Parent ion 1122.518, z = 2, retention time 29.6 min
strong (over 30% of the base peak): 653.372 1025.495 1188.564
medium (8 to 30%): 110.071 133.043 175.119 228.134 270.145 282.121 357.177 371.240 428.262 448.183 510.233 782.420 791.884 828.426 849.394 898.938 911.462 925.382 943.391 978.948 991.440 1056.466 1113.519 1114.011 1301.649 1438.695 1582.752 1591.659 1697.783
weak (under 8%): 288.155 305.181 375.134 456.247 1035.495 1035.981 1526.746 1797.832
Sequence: SSLC[Carbamidomethyl]VN[Deamidated]GSHIYNEEPQGPVR
Confidence: 99%
Modifications: carbamidomethylation on C4 and deamidation on N6
Calculated mass: 2243.0277 Da
Backbone bonds with an ion: 15 of 19
Stretches of unproven order: G7-S8, P15-Q16, P18-V19
Labelled peaks: 110.07 H immonium; 133.04 C(cam) immonium; 175.12 y1; 270.15 b3-H2O; 282.12 internal GSH; 288.16 b3; 371.24 y3; 375.13 internal C[Carbamidomethyl]VN[Deamidated]; 428.26 y4; 448.18 b4; 653.37 y6; 782.42 y7; 791.88 y14(2+); 849.39 y15(2+); 898.94 y16(2+); 911.46 y8; 925.38 b9-H2O; 943.39 b9; 978.95 y17(2+); 1025.50 y9; 1035.50 y18(2+); 1056.47 b10; 1113.52 precursor-H2O(2+); 1114.01 precursor-NH3(2+); 1188.56 y10; 1301.65 y11; 1438.70 y12; 1582.75 y14; 1591.66 b14; 1697.78 y15

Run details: Species sampled: Homo sapiens. Conditions of this sample: run type: fraction series; strain: MHCC97H; material: cells; health: hepatocellular carcinoma; method: Q Exactive, data-dependent LC-MS/MS. Frag. method: HCD.